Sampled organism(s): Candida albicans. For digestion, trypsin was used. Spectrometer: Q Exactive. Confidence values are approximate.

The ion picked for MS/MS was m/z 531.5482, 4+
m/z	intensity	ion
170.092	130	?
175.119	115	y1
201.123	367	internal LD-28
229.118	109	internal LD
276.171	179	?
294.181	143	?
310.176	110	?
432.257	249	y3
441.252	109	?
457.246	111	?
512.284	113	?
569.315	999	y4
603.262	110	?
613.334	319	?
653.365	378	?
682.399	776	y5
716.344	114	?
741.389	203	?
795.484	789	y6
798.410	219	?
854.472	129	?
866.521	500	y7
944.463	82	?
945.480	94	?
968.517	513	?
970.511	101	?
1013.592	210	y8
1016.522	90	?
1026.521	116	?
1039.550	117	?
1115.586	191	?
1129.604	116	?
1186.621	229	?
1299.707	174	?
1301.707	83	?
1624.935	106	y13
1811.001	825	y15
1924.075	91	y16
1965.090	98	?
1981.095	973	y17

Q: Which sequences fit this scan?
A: AAGLADRLDLNFALIHKER [secure, 99%]

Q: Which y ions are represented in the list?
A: y1, y3, y4, y5, y6, y7, y8, y13, y15, y16 and y17.

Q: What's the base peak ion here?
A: m/z 569.315 is y4: the last 4 residues (HKER), charge 1+.

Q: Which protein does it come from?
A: ribose-phosphate diphosphokinase (PRS1, Q5ALK3), residues 180 to 198.